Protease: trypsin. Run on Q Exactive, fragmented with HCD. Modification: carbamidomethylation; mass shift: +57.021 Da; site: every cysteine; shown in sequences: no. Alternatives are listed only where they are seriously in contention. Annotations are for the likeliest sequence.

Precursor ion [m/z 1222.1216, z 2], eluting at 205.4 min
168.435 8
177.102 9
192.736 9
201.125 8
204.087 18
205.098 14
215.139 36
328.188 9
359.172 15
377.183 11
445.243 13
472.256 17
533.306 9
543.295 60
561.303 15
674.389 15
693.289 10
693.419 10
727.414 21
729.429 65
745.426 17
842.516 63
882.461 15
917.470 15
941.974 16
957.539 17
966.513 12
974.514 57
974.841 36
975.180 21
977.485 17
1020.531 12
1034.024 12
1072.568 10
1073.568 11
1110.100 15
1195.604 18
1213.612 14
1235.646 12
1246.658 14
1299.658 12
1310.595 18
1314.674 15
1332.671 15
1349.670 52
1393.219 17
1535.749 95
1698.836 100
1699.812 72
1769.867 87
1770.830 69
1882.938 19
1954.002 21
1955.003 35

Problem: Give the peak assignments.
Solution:
729.429 → y_6
842.516 → y_7
957.539 → y_8
1072.568 → y_9
1235.646 → y_10
1349.670 → y_11
1535.749 → y_12
1698.836 → y_13
1769.867 → y_14
1882.938 → y_15
941.974 → y_15^2
1954.002 → y_16
977.485 → y_16^2
1034.024 → y_17^2
205.098 → b_2
377.183 → b_4
561.303 → b_6
674.389 → b_7
745.426 → b_8
359.172 → b_4-H2O
472.256 → b_5-H2O
543.295 → b_6-H2O
727.414 → b_8-H2O
177.102 → a_2
533.306 → a_6
1213.612 → p-NH3^2
215.139 → int. TL
1073.568 → y_9+i
1955.003 → y_16+i

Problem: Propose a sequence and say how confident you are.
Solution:
  GFATLALAYWNYDDLPSRLEK [99%]

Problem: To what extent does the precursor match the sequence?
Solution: The mass error is +2.7 ppm, as the calculated m/z is 1222.1183.

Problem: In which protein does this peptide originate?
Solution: Bile acid-CoA:amino acid N-acyltransferase (Baat, Q91X34), residues 185 to 205.